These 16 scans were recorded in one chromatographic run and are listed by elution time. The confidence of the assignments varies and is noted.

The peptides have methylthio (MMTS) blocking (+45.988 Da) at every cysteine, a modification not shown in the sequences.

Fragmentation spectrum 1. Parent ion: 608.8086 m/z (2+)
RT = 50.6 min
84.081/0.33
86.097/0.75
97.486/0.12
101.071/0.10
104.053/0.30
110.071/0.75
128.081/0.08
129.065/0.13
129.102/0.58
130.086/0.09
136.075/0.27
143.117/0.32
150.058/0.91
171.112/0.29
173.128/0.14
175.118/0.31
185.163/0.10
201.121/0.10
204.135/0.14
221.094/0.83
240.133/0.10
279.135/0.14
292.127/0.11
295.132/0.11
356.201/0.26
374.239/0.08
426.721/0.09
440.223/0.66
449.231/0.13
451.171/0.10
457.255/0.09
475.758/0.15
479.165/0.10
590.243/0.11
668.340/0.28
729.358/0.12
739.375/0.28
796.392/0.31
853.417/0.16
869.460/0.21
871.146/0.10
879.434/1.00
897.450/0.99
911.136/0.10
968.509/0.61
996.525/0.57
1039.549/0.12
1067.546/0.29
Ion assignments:
mz,ion
101.071,a2
104.053,imm. M
129.065,b2
143.117,int(VA-CO)
150.058,y1
171.112,int(VA)
173.128,int(TV-CO)
201.121,int(TV)
221.094,y2
356.201,b4
440.223,b11-H2O^2
449.231,b11^2
668.340,b8
739.375,b9
796.392,b10
879.434,b11-H2O
897.450,b11
996.525,b12
1067.546,b13
Candidate: GAARPTGGAGTVAM, almost certain, 99%
Intensity explained: 56%; Source protein: Hydroxymethylglutaryl-CoA synthase (ERG13, P54839); Taxon: Saccharomyces cerevisiae; Termini: one end was not made by the enzyme; Order not fixed by the main ion series: G1-A2, A3-R4, P5-G8

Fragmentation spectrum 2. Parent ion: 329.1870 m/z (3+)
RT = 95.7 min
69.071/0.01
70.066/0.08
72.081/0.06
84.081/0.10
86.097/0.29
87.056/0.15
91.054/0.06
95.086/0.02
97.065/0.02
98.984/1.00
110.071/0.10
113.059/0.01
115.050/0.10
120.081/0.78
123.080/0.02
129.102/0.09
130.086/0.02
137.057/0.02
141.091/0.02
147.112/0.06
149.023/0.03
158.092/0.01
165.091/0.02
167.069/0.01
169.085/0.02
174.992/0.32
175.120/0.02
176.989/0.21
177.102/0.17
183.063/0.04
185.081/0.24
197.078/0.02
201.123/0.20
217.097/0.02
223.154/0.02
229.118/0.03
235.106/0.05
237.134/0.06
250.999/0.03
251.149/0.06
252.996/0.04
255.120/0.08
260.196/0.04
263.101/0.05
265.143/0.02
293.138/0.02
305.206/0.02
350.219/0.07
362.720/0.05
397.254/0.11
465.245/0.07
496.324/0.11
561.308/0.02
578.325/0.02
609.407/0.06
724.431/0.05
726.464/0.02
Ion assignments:
mz,ion
72.081,imm. V
84.081,imm. K-NH3
86.097,imm. L/I
87.056,a2
110.071,imm. H
115.050,b2
120.081,imm. F
129.102,y1-H2O
130.086,y1-NH3
147.112,y1
260.196,y2
305.206,y5^2
350.219,int(LVH)
362.720,y6^2
397.254,y3
465.245,int(DLVH)
496.324,y4
609.407,y5
724.431,y6
Candidate: GGFDLVHIK, almost certain, 98%
Intensity explained: 43%; Source protein: Small ribosomal subunit protein eS4B (RPS4B, P0CX36); Taxon: Saccharomyces cerevisiae; Termini: one end was not made by the enzyme; Order not fixed by the main ion series: none

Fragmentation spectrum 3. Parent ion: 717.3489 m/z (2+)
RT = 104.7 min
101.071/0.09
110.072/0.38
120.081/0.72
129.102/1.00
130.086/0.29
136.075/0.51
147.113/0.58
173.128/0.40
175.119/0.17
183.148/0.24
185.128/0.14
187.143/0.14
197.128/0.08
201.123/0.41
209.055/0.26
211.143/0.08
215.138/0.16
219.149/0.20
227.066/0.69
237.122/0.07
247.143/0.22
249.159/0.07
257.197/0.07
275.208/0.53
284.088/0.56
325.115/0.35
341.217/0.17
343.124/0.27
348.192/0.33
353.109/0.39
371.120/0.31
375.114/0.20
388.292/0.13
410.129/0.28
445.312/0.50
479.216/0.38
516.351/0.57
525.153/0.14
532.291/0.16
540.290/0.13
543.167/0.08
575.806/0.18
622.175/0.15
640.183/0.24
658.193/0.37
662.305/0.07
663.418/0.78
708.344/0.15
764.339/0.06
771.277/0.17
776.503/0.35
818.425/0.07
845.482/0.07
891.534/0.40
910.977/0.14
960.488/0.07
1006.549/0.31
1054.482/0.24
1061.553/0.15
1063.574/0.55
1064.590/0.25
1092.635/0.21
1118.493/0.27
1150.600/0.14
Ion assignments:
mz,ion
120.081,imm. F
129.102,y1-H2O
130.086,y1-NH3
147.113,y1
209.055,b2-H2O
227.066,b2
257.197,y2-H2O
275.208,y2
284.088,b3
343.124,a4
353.109,b4-H2O
371.120,b4
375.114,int(SGDD)
388.292,y3
410.129,b5-H2O
445.312,y4
516.351,y5
525.153,b6-H2O
532.291,y10^2
543.167,b6
575.806,y11^2
640.183,b7-H2O
658.193,b7
663.418,y6
708.344,precursor-H2O^2
771.277,b8
776.503,y7
891.534,y8
1006.549,y9
1063.574,y10
1150.600,y11
Candidate: EN[-17.0265]GSGDDLFAGLKK, more likely than not, 75%

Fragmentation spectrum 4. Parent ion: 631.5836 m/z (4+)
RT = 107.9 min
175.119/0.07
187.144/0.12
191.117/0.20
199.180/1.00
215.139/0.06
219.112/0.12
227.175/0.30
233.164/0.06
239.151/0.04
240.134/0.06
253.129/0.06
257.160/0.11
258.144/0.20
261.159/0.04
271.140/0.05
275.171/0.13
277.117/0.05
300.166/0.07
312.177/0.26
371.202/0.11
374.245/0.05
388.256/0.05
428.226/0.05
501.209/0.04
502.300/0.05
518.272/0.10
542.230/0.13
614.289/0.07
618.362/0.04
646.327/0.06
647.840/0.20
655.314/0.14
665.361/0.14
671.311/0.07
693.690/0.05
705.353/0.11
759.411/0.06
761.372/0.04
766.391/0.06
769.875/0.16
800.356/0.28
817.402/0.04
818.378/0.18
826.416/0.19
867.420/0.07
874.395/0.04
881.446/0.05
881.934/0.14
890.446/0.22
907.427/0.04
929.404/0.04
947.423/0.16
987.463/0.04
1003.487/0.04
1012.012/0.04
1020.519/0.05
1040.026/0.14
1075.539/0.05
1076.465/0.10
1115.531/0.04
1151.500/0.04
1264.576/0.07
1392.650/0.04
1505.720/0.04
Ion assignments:
mz,ion
187.144,int(TL-CO)
191.117,int(FA-CO)
199.180,a2
215.139,int(TL)
219.112,int(FA)
227.175,b2
233.164,int(IF-CO)
257.160,y2-H2O
258.144,y2-NH3
261.159,int(IF)
275.171,y2
374.245,b3
388.256,y3
502.300,b5
647.840,y11^2
665.361,y5
705.353,y12^2
766.391,y19^3
769.875,y13^2
826.416,y14^2
867.420,y7
881.446,y15-H2O^2
881.934,y15-NH3^2
890.446,y15^2
1040.026,y17^2
1075.539,y18^2
Candidate: LIFAGK[+114.0317]QLEDGRTLSDYNIQK, highly likely, 90%
Intensity explained: 58%; Order not fixed by the main ion series: G11-L14, S15-D16, Y17-N18, Q20-K21

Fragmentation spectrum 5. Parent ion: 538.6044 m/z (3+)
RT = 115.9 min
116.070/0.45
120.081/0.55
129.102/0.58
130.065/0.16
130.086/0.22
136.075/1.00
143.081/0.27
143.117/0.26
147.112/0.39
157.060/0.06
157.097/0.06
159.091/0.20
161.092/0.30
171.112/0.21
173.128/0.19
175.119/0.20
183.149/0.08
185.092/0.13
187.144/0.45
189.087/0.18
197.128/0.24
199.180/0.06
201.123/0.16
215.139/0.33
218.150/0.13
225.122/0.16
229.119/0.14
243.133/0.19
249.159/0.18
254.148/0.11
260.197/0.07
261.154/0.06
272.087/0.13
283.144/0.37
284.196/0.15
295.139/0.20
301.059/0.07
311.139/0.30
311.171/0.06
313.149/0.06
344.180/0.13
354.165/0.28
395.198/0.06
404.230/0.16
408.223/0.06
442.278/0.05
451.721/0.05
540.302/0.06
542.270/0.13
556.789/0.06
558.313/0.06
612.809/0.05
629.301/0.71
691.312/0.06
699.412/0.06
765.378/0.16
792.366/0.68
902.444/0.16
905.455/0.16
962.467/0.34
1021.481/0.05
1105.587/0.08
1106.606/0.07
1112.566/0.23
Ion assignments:
mz,ion
129.102,y1-H2O
130.086,y1-NH3
147.112,y1
159.091,imm. W
161.092,a2
189.087,b2
201.123,y2-NH3
218.150,y2
404.230,y3
451.721,y7^2
556.789,y9^2
765.378,y6
902.444,y7
1112.566,y9
Candidate: STPSQPIHCIVWAK at M+1, almost certain, 99%
Intensity explained: 23%; Source protein: Ubiquitin-activating enzyme E1-like (UBA2, P52488); Taxon: Saccharomyces cerevisiae; Order not fixed by the main ion series: S1-T2, P3-Q5, P6-I7, C9-V11

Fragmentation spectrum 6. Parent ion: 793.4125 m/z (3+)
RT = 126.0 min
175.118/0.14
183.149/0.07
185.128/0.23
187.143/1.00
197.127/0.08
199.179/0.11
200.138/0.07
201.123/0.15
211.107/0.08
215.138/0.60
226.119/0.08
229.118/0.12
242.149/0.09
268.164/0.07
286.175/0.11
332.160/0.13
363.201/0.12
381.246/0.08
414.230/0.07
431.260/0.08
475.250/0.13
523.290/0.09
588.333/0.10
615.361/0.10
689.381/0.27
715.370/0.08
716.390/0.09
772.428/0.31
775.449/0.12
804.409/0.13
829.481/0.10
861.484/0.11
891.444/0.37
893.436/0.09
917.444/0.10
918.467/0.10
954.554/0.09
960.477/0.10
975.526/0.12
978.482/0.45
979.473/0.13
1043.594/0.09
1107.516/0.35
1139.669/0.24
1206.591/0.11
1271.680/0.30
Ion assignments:
mz,ion
187.143,a2
197.127,b2-H2O
201.123,int(EV-CO)
211.107,int(EV-H2O)
215.138,b2
229.118,int(EV)
475.250,y4
588.333,y5
689.381,y6
716.390,b6
804.409,y7
829.481,b7
891.444,y8
960.477,y9-H2O
978.482,y9
1043.594,b9
1107.516,y10
1206.591,y11
Candidate: TLTGK[+114.0317]TITLEVESSDTIDNVK, highly likely, 90%
Intensity explained: 56%; Order not fixed by the main ion series: T1-L2, T3-T6, T8-L9, D18-K21

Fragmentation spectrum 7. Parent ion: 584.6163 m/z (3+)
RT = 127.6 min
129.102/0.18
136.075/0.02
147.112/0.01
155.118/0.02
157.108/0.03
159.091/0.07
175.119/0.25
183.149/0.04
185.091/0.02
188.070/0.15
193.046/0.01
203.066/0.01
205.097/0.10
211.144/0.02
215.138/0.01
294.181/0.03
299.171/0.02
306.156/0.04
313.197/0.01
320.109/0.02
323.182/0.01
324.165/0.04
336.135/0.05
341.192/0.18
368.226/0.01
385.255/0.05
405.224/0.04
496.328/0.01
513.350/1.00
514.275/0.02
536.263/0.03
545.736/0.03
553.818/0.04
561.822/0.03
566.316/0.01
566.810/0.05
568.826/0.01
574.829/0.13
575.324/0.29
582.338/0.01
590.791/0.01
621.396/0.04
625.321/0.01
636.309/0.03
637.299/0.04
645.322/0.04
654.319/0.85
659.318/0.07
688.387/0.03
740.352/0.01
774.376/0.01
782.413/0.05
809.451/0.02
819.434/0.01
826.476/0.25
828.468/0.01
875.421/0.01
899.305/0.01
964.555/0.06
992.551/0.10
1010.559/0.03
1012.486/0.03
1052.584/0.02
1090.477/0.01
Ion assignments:
mz,ion
159.091,imm. W
205.097,y1
211.144,b2-NH3
336.135,y2
590.791,b11^2
659.318,b12^2
740.352,y6
774.376,b14^2
875.421,b8
1012.486,b9
Candidate: KVACIGAWHPAHVMW, highly likely, 85%
Intensity explained: 8%; Source protein: Large ribosomal subunit protein uL3 (RPL3, P14126); Taxon: Saccharomyces cerevisiae; Termini: one end was not made by the enzyme; Order not fixed by the main ion series: K1-W8, P10-A11

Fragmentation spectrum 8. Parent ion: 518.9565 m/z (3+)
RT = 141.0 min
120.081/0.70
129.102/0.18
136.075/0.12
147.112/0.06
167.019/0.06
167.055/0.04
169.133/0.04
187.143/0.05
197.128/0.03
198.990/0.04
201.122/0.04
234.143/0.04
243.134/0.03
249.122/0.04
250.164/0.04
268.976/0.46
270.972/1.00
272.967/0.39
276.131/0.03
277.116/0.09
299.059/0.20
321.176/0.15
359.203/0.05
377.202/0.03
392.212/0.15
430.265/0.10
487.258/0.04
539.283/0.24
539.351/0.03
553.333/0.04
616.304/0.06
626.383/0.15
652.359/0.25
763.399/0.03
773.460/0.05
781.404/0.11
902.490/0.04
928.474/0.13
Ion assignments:
mz,ion
120.081,imm. F
129.102,y1-H2O
147.112,y1
169.133,int(PV-CO)
197.128,int(PV)
201.122,int(LS)
234.143,y2
243.134,int(EL)
249.122,int(FE-CO)
277.116,int(FE)
321.176,y3
392.212,y4
430.265,b4
539.283,y5
626.383,b6
652.359,y6
763.399,y7-H2O
773.460,b7
781.404,y7
902.490,b8
928.474,y8
Candidate: TKLSPVFELFASSK at M+1, almost certain, 99%
Intensity explained: 50%; Source protein: Cell membrane protein YLR413W (YLR413W, Q06689); Taxon: Saccharomyces cerevisiae; Order not fixed by the main ion series: T1-S4, P5-V6

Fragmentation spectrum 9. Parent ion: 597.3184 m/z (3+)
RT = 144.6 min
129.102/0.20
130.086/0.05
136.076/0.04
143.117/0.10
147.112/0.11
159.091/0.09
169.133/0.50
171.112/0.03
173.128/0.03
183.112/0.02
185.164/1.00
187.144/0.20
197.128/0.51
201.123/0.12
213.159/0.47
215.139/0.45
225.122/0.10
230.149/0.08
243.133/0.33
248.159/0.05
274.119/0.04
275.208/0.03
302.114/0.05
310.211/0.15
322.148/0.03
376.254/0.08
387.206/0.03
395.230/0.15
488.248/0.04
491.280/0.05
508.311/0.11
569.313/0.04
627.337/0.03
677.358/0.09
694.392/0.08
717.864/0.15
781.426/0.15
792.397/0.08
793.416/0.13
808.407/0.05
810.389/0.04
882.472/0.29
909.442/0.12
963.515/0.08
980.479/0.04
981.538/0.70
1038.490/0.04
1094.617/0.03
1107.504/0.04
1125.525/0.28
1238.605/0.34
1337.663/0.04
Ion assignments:
mz,ion
129.102,y1-H2O
130.086,y1-NH3
147.112,y1
159.091,imm. W
215.139,a2
225.122,b2-H2O
243.133,b2
275.208,y2
310.211,int(IPV)
376.254,y3
491.280,y4
677.358,y5
717.864,y12^2
808.407,y6
909.442,y7
1038.490,y8
1107.504,y9-H2O
1125.525,y9
1238.605,y10
1337.663,y11
Candidate: ELIPVLSETMWDTKK, almost certain, 99%
Intensity explained: 34%; Source protein: Elongation factor 3A (YEF3, P16521); Taxon: Saccharomyces cerevisiae; Termini: one end was not made by the enzyme; Order not fixed by the main ion series: E1-L2

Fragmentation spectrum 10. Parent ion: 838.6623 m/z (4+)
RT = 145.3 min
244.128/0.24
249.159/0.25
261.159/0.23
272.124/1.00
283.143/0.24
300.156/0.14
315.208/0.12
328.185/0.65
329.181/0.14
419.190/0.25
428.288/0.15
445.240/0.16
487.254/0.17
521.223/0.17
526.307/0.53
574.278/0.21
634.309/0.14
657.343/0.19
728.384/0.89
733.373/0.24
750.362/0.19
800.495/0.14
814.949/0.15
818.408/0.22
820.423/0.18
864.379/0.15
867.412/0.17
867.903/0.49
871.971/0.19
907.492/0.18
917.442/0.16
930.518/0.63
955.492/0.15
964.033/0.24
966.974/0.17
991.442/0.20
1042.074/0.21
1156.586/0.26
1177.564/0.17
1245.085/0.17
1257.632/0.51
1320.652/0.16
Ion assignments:
mz,ion
244.128,int(SGV)
328.185,b3
329.181,y5^2
521.223,int(DIYE)
526.307,y4
657.343,y5
728.384,y6
733.373,b6
750.362,y14^2
867.412,y16^2
1156.586,y10
1257.632,y11
Candidate: VLDIYEIENSSGVVVSM[+15.9949]GGQTSNNIAMTLHR at M+1, less likely, 35%; VLDIYEIEN[+0.9840]SSGVVVSM[+15.9949]GGQTSNNIAMTLHR, less likely, 30%; VLDIYEIENSSGVVVSM[+15.9949]GGQ[+0.9840]TSNNIAMTLHR, less likely, 20%
Source protein: Multifunctional protein URA2 (URA2, P07259); Taxon: Saccharomyces cerevisiae

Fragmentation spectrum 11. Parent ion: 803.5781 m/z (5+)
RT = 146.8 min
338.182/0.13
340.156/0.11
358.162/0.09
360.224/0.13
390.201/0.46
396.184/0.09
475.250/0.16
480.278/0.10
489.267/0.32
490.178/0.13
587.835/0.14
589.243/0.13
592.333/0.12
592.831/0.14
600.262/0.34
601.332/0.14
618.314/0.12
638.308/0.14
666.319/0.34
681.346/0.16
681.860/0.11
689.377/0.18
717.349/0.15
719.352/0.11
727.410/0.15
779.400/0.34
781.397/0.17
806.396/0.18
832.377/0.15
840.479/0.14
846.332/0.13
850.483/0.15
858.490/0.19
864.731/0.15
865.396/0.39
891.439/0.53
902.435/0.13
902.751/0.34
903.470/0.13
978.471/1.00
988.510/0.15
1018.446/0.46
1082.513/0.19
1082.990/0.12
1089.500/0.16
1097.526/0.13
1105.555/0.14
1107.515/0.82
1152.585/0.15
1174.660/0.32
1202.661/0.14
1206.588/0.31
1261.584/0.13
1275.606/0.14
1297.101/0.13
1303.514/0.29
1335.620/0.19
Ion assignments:
mz,ion
358.162,int(EVE)
390.201,b3
489.267,b4
490.178,int(PM[+15.9949]MN)
600.262,y4
618.314,b5
719.352,b6
846.332,y6
864.731,y23^3
902.435,y24^3
1018.446,y16^2
1082.513,y17^2
1303.514,y10
Candidate: FIEVETPM[+15.9949]MNVIAGGATAKPFITHHNDLDMDMYMR at M+2, about even, 45%; FIEVETPMM[+15.9949]NVIAGGATAKPFITHHNDLDMDMYMR at M+2, about even, 40%
The fragments leave the site open.
Source protein: Lysine--tRNA ligase, cytoplasmic (KRS1, P15180); Taxon: Saccharomyces cerevisiae

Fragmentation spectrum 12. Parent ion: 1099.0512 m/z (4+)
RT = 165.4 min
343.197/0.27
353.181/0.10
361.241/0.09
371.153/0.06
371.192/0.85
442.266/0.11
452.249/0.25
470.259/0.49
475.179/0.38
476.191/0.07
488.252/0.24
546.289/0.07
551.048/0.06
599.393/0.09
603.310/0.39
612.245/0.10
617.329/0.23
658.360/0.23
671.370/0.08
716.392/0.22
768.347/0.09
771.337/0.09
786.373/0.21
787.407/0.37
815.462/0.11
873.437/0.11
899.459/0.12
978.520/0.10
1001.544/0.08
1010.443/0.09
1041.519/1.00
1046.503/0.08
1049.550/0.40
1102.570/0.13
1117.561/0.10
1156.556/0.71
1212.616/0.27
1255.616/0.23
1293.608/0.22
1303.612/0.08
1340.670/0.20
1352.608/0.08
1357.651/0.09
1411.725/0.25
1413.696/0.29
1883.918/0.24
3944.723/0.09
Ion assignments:
mz,ion
343.197,a4
353.181,b4-H2O
361.241,y3
371.153,int(DPAS)
371.192,b4
442.266,a5
452.249,b5-H2O
470.259,b5
475.179,int(PFDD)
671.370,y5
873.437,y7
1041.519,y9
1156.556,y10
1255.616,b12
1303.612,b24^2
1413.696,y13
Candidate: SSPVVPFDDPTLLFANAGM[+15.9949]NQYKPIFLGTVDPASDFYTLK at M+1, more likely than not, 80%

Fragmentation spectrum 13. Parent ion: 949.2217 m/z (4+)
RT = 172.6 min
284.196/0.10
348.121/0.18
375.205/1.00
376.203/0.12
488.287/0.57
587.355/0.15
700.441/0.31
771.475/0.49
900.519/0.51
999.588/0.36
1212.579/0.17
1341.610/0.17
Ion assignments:
mz,ion
284.196,int(AIV)
348.121,b3
375.205,y3
488.287,y4
587.355,y5
700.441,y6
771.475,y7
900.519,y8
999.588,y9
1341.610,b24^2
Candidate: AM[+15.9949]EVDEKPTETYSDVGGLDKQ[+0.9840]IEELVEAIVLPMK, about even, 55%; AM[+15.9949]EVDEKPTETYSDVGGLDKQIEELVEAIVLPMK at M+1, less likely, 30%
The 1 Da shift has two readings: isotope or deamidation.
Source protein: 26S proteasome regulatory subunit 6A (RPT5, P33297); Taxon: Saccharomyces cerevisiae

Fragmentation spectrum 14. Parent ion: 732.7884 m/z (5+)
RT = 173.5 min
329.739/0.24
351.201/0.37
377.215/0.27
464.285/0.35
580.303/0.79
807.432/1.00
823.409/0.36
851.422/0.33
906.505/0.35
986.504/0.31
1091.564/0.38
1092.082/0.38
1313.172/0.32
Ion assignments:
mz,ion
377.215,y3
580.303,b5
807.432,b7
823.409,y15^2
906.505,b8
986.504,y18^2
1091.564,y20^2
Candidate: HTLDIINVLTDQNPIQVVVDAITNTGPREDTTR at M+1, about even, 60%

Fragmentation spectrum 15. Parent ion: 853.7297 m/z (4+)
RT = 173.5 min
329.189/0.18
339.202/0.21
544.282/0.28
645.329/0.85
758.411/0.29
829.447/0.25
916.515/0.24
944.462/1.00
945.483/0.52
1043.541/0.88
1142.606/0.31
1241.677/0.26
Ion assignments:
mz,ion
329.189,y3
339.202,int(PIQ)
544.282,y5
645.329,y6
758.411,y7
829.447,y8
916.515,b16^2
944.462,y9
1043.541,y10
1142.606,y11
1241.677,y12
Candidate: IIKHTLDIINVLTDQNPIQVVVDAITNTGPR at M+1, highly likely, 85%
Intensity explained: 90%; Source protein: Small ribosomal subunit protein uS7 (RPS5, P26783); Taxon: Saccharomyces cerevisiae; Order not fixed by the main ion series: I1-N16, P17-Q19, N27-T28, G29-R31

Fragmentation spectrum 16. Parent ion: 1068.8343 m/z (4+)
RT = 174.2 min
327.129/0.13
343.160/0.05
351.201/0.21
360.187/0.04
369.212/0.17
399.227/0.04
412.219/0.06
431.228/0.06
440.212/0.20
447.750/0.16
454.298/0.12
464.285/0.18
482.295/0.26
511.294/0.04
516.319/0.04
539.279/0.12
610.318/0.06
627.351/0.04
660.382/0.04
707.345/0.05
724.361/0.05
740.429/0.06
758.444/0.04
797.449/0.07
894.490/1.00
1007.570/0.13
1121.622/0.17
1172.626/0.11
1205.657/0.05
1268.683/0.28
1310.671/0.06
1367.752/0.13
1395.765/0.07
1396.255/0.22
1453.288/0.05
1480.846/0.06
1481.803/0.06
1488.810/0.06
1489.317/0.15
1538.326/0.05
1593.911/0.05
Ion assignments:
mz,ion
327.129,int(PDN)
343.160,int(DNL)
369.212,int(PGIT)
399.227,y6^2
431.228,b4
440.212,int(LPDN)
447.750,y7^2
482.295,int(PGITL)
539.279,int(PDNLV)
610.318,int(PDNLVA)
627.351,b6-H2O
660.382,y5
740.429,b7-H2O
758.444,b7
797.449,y6
894.490,y7
1007.570,y8
1121.622,y9
1268.683,y10
1367.752,b13
1395.765,y24^2
1396.255,b26^2
1480.846,y12
1481.803,b14
1593.911,y13
Candidate: YLPGITLPDNLVANPDLIDSVKDVDIIVFNIPHQFLPR at M+1, more likely than not, 65%; YLPGITLPDNLVAN[+0.9840]PDLIDSVKDVDIIVFNIPHQFLPR, less likely, 25%
The 1 Da shift has two readings: isotope or deamidation.
Source protein: Glycerol-3-phosphate dehydrogenase [NAD(+)] 1 (GPD1, Q00055); Taxon: Saccharomyces cerevisiae

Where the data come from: Source organism: Saccharomyces cerevisiae. Proteolysis was carried out with trypsin. Instrument = Q Exactive.